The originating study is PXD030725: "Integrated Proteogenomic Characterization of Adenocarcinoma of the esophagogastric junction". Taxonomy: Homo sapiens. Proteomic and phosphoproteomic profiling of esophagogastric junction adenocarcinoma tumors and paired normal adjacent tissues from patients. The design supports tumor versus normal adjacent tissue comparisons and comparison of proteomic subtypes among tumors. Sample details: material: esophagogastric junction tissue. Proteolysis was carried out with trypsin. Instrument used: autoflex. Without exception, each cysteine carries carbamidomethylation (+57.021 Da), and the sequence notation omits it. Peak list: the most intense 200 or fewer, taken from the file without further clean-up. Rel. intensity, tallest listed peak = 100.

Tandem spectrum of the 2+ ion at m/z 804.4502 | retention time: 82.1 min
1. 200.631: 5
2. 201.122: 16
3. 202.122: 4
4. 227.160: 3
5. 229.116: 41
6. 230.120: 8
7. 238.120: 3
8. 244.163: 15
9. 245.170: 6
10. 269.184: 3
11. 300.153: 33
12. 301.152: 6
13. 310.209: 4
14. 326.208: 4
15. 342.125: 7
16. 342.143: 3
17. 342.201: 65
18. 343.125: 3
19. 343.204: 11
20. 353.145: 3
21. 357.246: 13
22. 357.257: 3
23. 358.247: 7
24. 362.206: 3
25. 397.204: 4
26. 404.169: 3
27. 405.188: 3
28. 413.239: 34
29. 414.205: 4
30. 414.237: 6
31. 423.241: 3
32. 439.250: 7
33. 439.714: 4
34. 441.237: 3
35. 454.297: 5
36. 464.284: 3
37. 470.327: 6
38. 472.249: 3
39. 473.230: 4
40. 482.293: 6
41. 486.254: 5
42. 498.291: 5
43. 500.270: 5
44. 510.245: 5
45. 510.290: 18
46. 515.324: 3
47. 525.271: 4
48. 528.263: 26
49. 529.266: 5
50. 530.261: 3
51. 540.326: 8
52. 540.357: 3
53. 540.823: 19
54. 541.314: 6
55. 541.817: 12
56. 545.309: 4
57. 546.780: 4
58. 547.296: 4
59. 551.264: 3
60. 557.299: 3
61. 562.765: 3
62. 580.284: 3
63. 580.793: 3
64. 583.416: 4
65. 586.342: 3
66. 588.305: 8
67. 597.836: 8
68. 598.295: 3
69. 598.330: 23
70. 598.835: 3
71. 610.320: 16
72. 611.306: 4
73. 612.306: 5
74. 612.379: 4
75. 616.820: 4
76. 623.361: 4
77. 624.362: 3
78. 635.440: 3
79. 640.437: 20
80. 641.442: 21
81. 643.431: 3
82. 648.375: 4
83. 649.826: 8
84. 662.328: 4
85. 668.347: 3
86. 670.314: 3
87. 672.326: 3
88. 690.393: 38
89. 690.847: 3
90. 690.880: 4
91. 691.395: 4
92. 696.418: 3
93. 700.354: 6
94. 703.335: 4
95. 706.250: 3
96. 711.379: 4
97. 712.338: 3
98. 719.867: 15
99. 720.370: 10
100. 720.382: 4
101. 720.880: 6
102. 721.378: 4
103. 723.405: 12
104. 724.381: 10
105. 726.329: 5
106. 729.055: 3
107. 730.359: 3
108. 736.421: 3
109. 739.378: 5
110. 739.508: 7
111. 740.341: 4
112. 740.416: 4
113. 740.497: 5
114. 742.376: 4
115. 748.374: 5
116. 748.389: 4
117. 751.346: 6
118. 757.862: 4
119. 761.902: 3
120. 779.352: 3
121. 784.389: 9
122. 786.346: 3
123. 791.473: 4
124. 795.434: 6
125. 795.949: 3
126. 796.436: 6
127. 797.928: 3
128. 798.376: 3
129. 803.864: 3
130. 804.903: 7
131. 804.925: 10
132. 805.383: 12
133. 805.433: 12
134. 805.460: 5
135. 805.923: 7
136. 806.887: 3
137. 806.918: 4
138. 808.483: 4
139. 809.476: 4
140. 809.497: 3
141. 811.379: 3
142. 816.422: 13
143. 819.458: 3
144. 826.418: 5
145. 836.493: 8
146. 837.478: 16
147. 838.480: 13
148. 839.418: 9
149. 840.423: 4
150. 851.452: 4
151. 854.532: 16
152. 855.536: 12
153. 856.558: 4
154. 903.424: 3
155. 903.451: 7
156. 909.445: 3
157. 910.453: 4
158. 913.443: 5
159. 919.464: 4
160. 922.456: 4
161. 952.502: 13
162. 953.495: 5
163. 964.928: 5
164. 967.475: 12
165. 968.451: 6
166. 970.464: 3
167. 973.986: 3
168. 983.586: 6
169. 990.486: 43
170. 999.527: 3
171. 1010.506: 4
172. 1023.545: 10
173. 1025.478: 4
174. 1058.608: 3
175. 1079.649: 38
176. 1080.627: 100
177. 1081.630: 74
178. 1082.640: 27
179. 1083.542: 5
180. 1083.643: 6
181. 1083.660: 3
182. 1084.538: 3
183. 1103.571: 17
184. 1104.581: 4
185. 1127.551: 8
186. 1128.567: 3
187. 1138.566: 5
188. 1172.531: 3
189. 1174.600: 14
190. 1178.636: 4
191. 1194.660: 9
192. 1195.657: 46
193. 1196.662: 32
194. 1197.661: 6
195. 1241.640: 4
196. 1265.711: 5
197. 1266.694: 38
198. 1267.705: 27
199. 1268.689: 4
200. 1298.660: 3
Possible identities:
1) DLLADPQ(deam)DVGLLLPK | high
PTMs: deamidation on Q7
Chemical formula: C73H122N16O24
Share of listed intensity explained: 47%
Neutral mass: 1606.886 Da
Residues the ladder does not order: D1-L2, P14-K15
What each peak is: 1080.627: y10, 1081.630: y10 13C, 342.201: b3, 1195.657: y11, 229.116: b2, 690.393: y13^2+, 1266.694: y12, 413.239: b4, 300.153: int. LAD, 1196.662: y11 13C, 1267.705: y12 13C, 1082.640: y10 13C2, 528.263: b5, 598.330: y11^2+, 640.437: y6, 540.823: y10^2+, 201.122: a2, 854.532: y8, 244.163: y2, 357.246: y3, 855.536: y8 13C, 343.204: b3 13C, 230.120: b2 13C, 739.508: y7, 358.247: y3 13C, 983.586: y9, 1083.643: y10 13C3, 1197.661: y11 13C2, 470.327: y4, 795.434: prec-H2O^2+, 968.451: b9, 500.270: a5, 510.245: b5-H2O, 529.266: b5 13C, 1138.566: b11, 1025.478: b10, 583.416: y5, 397.204: int. LADP, 611.306: int. PQ(deam)DVGL, 1178.636: y11-NH3, 598.835: y11^2+ 13C